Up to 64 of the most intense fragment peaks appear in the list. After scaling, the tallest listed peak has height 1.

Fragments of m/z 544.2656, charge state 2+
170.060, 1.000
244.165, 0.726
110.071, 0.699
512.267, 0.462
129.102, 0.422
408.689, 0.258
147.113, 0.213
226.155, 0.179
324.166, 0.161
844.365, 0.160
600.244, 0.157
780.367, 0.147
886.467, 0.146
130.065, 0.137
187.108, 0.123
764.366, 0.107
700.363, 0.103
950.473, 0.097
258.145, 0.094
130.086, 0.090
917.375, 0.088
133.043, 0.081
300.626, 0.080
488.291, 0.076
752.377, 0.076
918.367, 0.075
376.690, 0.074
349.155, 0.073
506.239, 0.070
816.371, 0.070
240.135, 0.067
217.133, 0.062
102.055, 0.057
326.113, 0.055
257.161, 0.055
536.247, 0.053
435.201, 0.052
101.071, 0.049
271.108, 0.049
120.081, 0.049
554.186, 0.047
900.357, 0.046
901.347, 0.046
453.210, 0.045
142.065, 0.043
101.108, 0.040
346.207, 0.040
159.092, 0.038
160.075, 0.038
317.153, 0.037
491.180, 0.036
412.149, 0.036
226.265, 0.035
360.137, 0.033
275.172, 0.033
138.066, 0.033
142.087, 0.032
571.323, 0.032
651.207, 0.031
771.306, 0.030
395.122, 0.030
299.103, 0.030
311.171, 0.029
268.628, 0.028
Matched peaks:
y1: 147.113
y2: 244.165
y4: 488.291
y6: 764.366
y7: 950.473
b2: 324.166
b3: 453.210
b4: 600.244
b4++: 300.626
b5++: 349.155
b6: 844.365
y1-H2O: 129.102
y1-NH3: 130.086
y2-H2O: 226.155
y5-CH4SO: 571.323
y6-CH4SO: 700.363
y7-CH4SO: 886.467
b3-H2O: 435.201
b4-CH4SO: 536.247
b6-CH4SO: 780.367
a6: 816.371
precursor-CH4SO++: 512.267
imm. K: 101.108
imm. E: 102.055
imm. H: 110.071
imm. F: 120.081
Top hit: HK[+58.0055]EM[+15.9949]PFPK, 75%
Precursor neutral mass: 1086.517 Da

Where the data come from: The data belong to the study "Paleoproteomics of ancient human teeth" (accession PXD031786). Source organism: Homo sapiens. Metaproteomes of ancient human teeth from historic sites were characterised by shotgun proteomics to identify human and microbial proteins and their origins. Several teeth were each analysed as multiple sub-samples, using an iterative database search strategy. The peptides result from digestion with trypsin. Measurements were performed with Orbitrap Exploris 480 as the instrument.